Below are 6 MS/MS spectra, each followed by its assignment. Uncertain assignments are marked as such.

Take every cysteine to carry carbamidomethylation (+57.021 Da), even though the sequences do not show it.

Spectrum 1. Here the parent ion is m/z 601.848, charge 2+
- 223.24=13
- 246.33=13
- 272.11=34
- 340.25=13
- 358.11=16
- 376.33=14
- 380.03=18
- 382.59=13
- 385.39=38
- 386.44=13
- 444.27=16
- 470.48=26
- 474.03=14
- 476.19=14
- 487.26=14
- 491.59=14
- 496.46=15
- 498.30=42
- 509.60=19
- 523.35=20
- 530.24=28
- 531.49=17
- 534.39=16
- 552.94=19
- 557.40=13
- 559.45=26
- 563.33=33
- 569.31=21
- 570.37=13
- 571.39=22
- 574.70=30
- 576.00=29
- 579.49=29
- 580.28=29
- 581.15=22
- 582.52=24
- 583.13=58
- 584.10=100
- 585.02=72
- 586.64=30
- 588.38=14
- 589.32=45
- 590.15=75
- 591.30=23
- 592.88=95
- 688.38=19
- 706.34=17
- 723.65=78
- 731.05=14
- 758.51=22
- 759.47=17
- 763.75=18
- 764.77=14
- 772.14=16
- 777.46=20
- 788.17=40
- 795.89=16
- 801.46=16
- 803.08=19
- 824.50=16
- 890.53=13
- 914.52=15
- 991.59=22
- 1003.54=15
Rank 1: not identified
Measured neutral mass: 1201.681 Da

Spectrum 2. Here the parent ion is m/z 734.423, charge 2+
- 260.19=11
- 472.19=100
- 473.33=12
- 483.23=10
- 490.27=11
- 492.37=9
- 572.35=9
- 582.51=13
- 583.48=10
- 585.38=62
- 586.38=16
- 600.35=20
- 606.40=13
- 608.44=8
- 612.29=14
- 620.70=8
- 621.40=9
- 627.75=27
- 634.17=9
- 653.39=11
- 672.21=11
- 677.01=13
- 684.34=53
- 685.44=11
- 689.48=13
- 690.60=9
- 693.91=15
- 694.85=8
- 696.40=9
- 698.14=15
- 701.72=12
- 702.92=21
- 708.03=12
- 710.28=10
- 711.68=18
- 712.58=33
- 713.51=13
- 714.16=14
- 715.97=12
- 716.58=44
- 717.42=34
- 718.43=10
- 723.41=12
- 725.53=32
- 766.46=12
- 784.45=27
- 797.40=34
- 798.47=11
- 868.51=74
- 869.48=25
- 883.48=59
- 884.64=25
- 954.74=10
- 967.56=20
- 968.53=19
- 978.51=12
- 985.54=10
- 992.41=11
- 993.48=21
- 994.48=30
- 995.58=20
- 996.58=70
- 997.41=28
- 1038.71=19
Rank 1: EVLEQ[Deamidated]LVGPNKLK, very weak, 20%; VQPCTVVVTVLPR, very weak, 5%
Measured neutral mass: 1466.831 Da
Labelled peaks, taking the likeliest candidate: 260.19 -> y2, 868.51 -> y8, 600.35 -> b5, 696.40 -> b6-NH3, 572.35 -> a5, 725.53 -> p-H2O^2+

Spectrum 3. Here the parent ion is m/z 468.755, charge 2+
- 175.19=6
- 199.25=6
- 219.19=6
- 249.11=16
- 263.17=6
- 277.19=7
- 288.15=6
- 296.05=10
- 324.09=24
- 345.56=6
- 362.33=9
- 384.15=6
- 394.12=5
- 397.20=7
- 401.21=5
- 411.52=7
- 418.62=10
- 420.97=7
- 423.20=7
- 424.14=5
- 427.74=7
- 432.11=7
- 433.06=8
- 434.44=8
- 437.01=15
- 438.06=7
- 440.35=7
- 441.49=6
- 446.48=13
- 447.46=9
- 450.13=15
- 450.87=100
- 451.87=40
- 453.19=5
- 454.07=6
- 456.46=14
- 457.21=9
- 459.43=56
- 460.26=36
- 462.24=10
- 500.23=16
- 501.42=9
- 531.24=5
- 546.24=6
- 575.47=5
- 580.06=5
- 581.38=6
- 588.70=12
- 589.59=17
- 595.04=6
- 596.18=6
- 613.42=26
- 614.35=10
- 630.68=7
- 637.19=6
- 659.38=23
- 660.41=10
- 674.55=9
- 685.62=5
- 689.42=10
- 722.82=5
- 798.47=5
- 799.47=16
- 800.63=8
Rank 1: none found
Measured neutral mass: 935.495 Da

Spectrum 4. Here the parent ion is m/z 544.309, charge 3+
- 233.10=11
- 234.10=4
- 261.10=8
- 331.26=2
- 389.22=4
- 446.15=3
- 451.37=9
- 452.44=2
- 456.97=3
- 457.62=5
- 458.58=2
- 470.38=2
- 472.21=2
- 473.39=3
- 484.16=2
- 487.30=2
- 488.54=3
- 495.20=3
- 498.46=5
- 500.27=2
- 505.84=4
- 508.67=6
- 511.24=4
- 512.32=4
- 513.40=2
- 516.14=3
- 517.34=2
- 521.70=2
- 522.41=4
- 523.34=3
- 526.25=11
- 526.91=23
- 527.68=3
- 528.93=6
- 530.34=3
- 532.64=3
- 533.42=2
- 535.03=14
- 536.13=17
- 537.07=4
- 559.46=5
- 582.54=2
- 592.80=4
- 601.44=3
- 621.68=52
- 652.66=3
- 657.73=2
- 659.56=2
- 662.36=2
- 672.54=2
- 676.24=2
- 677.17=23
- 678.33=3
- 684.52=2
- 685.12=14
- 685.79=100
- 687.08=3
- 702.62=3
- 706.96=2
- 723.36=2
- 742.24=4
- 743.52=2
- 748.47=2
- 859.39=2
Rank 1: unassigned
Measured neutral mass: 1629.905 Da

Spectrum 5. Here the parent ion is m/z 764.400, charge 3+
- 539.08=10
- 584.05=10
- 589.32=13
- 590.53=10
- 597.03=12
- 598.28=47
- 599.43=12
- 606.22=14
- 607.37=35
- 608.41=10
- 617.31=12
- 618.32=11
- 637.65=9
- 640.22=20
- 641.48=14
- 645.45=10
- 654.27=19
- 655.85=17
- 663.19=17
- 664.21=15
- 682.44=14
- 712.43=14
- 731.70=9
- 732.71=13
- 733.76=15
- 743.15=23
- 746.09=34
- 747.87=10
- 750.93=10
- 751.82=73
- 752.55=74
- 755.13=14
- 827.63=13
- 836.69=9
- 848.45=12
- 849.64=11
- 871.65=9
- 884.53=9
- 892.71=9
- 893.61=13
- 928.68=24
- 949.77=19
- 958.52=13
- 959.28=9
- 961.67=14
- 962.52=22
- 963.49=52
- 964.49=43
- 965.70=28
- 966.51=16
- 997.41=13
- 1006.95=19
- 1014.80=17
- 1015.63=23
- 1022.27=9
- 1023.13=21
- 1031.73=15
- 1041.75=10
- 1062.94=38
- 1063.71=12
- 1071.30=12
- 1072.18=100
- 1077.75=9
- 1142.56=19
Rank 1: TELRPGETLNVN[Deamidated]FLLRM[Oxidation]DR, weak, 45%; TELRPGETLN[Deamidated]VNFLLRM[Oxidation]DR, weak, 40%
Measured neutral mass: 2290.178 Da
Labelled peaks, taking the likeliest candidate: 755.13 -> y12^2+, 598.28 -> y15^3+, 654.27 -> b6, 884.53 -> b8, 997.41 -> b9

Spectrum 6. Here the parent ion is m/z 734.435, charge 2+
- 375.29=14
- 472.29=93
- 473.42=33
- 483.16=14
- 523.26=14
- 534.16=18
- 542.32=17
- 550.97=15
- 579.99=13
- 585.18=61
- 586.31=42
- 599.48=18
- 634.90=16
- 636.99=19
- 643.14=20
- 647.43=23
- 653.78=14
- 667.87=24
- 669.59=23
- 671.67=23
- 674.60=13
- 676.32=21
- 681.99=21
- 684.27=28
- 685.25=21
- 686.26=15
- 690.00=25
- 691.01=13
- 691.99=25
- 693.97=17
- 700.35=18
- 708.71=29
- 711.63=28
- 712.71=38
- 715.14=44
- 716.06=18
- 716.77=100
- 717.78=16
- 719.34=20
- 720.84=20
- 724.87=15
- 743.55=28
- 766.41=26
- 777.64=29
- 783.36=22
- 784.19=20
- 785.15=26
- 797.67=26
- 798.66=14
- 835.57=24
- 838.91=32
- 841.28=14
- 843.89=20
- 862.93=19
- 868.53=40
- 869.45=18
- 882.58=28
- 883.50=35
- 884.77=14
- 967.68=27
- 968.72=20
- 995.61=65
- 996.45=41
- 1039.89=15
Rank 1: EVLEQLVGPNKLK with an M+1 precursor, very weak, 30%
Measured neutral mass: 1466.855 Da (M+1 peak)
Labelled peaks: 868.53 -> y8, 669.59 -> y12^2+, 599.48 -> y5 or b5, 724.87 -> p-H2O^2+, 869.45 -> y8 isotope

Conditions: The sample is from Homo sapiens. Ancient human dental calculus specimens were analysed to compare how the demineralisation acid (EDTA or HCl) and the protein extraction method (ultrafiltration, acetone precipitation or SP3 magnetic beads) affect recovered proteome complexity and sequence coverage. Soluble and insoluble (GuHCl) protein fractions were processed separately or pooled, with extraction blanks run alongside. Digested with trypsin. Expect fragment mass errors of up to 0.5 m/z.